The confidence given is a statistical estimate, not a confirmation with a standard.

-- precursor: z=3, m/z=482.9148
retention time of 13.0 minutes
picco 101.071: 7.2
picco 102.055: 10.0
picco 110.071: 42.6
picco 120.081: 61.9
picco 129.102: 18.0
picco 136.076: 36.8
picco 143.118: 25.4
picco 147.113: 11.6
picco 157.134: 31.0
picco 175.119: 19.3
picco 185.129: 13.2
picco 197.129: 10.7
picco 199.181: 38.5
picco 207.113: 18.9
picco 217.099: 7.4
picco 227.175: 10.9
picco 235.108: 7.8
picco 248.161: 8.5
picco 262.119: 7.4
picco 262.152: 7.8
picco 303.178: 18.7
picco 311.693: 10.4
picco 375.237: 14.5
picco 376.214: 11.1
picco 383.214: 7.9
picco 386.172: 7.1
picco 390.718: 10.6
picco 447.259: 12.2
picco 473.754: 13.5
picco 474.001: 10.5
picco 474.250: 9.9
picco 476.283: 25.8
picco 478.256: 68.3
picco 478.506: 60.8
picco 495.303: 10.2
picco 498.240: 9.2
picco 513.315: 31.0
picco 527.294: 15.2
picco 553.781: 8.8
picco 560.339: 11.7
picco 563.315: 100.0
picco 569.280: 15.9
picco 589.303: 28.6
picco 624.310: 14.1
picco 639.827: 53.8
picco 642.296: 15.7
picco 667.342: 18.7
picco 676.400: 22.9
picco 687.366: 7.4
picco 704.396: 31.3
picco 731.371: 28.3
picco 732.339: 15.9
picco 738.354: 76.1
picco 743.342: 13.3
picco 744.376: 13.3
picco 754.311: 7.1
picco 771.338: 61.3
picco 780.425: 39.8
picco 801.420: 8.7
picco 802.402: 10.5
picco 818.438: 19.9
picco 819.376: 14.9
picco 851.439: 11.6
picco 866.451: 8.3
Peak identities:
- y1 +R, 175.119
- y2 +S, 262.152
- y3 +I, 375.237
- y4 +T, 476.283
- y5 +S, 563.315
- y6 +I, 676.400
- b6, 642.296
- b7 +E, 771.338
- b7++, 386.172
- b7-NH3, 754.311
- a7, 743.342
- Imm-Q, 101.071
- Imm-E, 102.055
What it could be:
- GGNREQEISTISR, probability 99%
Molecular formula: C57H99N21O23; Mass error: +0.2 ppm; Bonds covered: 7 of 12; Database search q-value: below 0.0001; Protein match: Replicative DNA helicase (Celly_2399, F0RH12); Location: 354-366; Order not fixed by the main ion series: G1-Q6

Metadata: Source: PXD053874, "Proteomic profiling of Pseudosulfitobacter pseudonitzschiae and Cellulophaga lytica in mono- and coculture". The study covers Cellulophaga lytica and Pseudosulfitobacter pseudonitzschiae. Conditions of this sample: material: cells from agar colonies; medium: RMAR agar (1.2% agar). The digesting enzyme was trypsin. Instrument and fragmentation method: Orbitrap Exploris 480, HCD.